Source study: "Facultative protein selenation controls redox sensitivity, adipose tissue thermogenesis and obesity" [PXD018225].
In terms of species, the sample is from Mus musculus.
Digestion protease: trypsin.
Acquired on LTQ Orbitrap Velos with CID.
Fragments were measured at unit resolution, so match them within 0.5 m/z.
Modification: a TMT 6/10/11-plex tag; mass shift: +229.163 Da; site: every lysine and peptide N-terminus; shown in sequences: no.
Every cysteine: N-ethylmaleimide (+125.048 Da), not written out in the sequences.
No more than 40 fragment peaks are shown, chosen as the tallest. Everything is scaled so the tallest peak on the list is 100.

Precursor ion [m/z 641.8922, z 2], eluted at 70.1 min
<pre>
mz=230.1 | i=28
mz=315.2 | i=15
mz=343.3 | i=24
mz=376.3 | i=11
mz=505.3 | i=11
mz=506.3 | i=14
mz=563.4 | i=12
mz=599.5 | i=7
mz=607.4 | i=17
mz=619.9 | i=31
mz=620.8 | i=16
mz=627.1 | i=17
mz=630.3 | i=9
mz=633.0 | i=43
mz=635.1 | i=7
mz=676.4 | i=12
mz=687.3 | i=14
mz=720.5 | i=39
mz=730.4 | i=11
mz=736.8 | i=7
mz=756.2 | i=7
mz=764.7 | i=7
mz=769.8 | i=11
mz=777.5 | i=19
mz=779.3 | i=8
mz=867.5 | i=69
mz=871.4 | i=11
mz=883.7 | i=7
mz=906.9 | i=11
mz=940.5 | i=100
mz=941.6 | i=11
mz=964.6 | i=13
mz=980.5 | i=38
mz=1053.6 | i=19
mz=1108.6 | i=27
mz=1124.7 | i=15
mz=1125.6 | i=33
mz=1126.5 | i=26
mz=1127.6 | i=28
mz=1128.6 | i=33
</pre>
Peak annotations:
y4: 563.4
y5 +L: 676.4
y6 +T: 777.5
y7 +Y: 940.5
b1 +I: 343.3
b2 +Y: 506.3
b3 +T: 607.4
b4 +L: 720.5
b5 +F: 867.5
b6 +L: 980.5
b7 +Q: 1108.6
a1: 315.2
p-H2O++: 633.0
y7 isotope: 941.6
First choice: IYTLFLQR [confident, 99%]
Molecular formula: C59[13C]4H100N13[15N]O14
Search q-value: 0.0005
Protein's organism: Mus musculus
Measured neutral mass: 1281.770 Da